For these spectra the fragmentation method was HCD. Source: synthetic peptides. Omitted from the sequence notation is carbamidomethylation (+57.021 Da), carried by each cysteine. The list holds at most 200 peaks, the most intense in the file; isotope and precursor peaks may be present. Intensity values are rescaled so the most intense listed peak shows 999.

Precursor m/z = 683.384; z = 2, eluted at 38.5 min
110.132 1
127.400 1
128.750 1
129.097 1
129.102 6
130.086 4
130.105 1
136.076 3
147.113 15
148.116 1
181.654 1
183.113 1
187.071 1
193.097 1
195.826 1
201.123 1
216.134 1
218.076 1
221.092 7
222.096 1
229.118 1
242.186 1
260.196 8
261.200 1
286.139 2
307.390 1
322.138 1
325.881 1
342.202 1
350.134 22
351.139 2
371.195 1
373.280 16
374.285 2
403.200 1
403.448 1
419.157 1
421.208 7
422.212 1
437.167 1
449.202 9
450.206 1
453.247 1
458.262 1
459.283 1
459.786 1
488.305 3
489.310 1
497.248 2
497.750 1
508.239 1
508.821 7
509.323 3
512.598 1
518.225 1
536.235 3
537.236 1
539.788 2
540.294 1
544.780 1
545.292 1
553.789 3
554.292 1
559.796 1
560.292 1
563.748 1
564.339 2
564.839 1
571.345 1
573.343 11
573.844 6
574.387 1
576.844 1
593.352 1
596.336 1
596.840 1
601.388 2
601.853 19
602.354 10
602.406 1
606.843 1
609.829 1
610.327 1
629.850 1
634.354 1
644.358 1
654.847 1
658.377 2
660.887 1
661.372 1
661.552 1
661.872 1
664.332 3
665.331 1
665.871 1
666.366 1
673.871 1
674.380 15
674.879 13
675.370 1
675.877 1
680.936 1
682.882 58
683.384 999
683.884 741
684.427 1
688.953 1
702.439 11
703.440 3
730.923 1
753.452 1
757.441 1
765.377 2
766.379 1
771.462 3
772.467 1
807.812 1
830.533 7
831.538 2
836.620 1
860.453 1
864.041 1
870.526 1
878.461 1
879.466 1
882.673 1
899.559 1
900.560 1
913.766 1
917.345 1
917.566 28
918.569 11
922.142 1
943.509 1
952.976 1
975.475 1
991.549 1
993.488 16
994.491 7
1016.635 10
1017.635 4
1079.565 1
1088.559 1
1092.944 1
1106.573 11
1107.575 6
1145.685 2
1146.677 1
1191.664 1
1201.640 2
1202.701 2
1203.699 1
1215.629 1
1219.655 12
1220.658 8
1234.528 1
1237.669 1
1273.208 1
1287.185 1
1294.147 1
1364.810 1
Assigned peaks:
y1+ +K: 147.113
y2+ +L: 260.196
y3+ +L: 373.280
y4+ +D: 488.305
y5+ +L: 601.388
y6+ +T: 702.439
y7+ +K: 830.533
y8+ +S: 917.566
y8++: 459.283
y9+ +V: 1016.635
y9++: 508.821
y10+ +E: 1145.685
y10++: 573.343
y11+ +G: 1202.701
y11++: 601.853
b2+ +YG: 221.092
b3+ +E: 350.134
b4+ +V: 449.202
b5+ +S: 536.235
b6+ +K: 664.332
b7+ +T: 765.377
b8+ +L: 878.461
b9+ +D: 993.488
b9++: 497.248
b10+ +L: 1106.573
b10++: 553.789
b11+ +L: 1219.655
y1-H2O+: 129.102
y1-NH3+: 130.086
y2-H2O+: 242.186
y8-H2O+: 899.559
y10-H2O++: 564.339
b5-H2O+: 518.225
b8-H2O+: 860.453
b9-H2O+: 975.475
b10-H2O+: 1088.559
b10-H2O++: 544.780
b11-H2O+: 1201.640
a2+: 193.097
a3+: 322.138
a4+: 421.208
a5+: 508.239
a11+: 1191.664
precursor-H2O++: 674.380
precursor++: 683.384
internal-GE: 187.071
internal-EV-CO: 201.123
internal-SK: 216.134
internal-EV: 229.118
internal-GEV: 286.139
internal-LDL: 342.202
internal-KTLD: 458.262
imm. Y: 136.076
y1-H2O+ isotope: 130.105
y1+ isotope: 148.116
b2+ isotope: 222.096
y2+ isotope: 261.200
b3+ isotope: 351.139
y3+ isotope: 374.285
a4+ isotope: 422.212
b4+ isotope: 450.206
y8++ isotope: 459.786
y4+ isotope: 489.310
b9++ isotope: 497.750
y9++ isotope: 509.323
b5+ isotope: 537.236
b10++ isotope: 554.292
y10-H2O++ isotope: 564.839
y10++ isotope: 573.844
y11++ isotope: 602.354
b6+ isotope: 665.331
precursor-H2O++ isotope: 674.879
precursor++ isotope: 683.884
y6+ isotope: 703.440
b7+ isotope: 766.379
y7+ isotope: 831.538
b8+ isotope: 879.466
y8-H2O+ isotope: 900.560
y8+ isotope: 918.569
b9+ isotope: 994.491
y9+ isotope: 1017.635
b10+ isotope: 1107.575
y11+ isotope: 1203.699
b11+ isotope: 1220.658
ID: YGEVSKTLDLLK
Match probability: 99%
Other contenders: none close
Mods: none | Monoisotopic mass: 1364.7551 Da | Explained intensity: 95% | Bond coverage: 11 of 11 | Residues whose order the peaks leave open: none